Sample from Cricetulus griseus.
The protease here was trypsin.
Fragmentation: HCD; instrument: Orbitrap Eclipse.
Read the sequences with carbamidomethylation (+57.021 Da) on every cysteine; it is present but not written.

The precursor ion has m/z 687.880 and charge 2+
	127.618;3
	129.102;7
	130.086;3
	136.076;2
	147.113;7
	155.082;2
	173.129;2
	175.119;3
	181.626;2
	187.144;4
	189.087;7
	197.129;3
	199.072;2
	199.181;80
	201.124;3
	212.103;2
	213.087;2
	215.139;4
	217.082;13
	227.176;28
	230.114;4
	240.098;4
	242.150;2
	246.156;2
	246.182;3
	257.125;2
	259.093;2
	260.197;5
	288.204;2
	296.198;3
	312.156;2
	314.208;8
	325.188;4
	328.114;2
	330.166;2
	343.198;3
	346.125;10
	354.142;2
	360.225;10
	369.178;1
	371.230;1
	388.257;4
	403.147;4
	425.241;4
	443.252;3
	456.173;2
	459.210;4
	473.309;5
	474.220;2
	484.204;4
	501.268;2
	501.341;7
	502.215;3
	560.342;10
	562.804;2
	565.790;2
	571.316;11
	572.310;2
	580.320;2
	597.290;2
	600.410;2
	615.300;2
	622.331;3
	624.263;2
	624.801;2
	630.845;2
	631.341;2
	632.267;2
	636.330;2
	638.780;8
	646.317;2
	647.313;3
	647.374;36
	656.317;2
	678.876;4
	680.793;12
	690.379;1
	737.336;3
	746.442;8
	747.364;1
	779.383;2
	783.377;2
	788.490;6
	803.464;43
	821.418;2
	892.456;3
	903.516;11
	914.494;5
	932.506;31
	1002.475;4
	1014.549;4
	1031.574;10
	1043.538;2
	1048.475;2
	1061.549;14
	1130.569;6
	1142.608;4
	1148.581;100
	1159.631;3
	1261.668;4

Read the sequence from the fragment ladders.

The precursor, m/z 687.880 with charge state 2+, has neutral mass 1373.745 Da.

y ladder as read from the C-terminus, with water plus a proton (19.018) as the base:
y1 147.113: +128.095 = K
y2 246.182: +99.069 = V
y3 360.225: +114.043 = N
y4 473.309: +113.084 = L/I
y5 560.342: +87.033 = S
y6 647.374: +87.032 = S
y7 746.442: +99.068 = V
y8 803.464: +57.022 = G
y9 932.506: +129.042 = E
y10 1061.549: +129.043 = E
y11 1148.581: +87.032 = S
y12 1261.668: +113.087 = L/I
From the final y ion to the full peptide (MH+): 113.08 = L/I

b ions, from the N-terminus, starting at a proton (1.007):
b2 227.176: +226.169 = perhaps L/I + L/I
b3 314.208: +87.032 = S
b4 443.252: +129.044 = E

For the matched peptide, LISEEGVSSLNVK, the calculated mass is 1373.740 Da. The masses do not tell L from I, so that choice is not read from the ladders.

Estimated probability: 99%
Explained peaks: y1-H2O = 129.102 | y1-NH3 = 130.086 | y1 = 147.113 | internal IS-CO = 173.129 | internal SE-CO = 189.087 | internal SE-H2O = 199.072 | a2 = 199.181 | internal IS = 201.124 | internal SE = 217.082 | b2 = 227.176 | y2 = 246.182 | internal EE = 259.093 | b3-H2O = 296.198 | internal ISE-H2O = 312.156 | b3 = 314.208 | internal SEE-H2O = 328.114 | internal ISE = 330.166 | y3-NH3 = 343.198 | internal SEE = 346.125 | y3 = 360.225 | internal SEEG = 403.147 | b4-H2O = 425.241 | b4 = 443.252 | internal ISEE = 459.210 | y4 = 473.309 | y5 = 560.342 | y11-H2O++ = 565.790 | y12-H2O++ = 622.331 | y12++ = 631.341 | y6 = 647.374 | p-H2O++ = 678.876 | y7 = 746.442 | y8 = 803.464 | y9-H2O = 914.494 | y9 = 932.506 | y10-H2O = 1043.538 | y10 = 1061.549 | y11-H2O = 1130.569 | y11 = 1148.581 | y12 = 1261.668
Probably co-isolated: AEIGIAMGSGTAVAK (2+, m/z 688.37): y4 = 388.257 | y8 = 690.379 | y9 = 821.418 | y10 = 892.456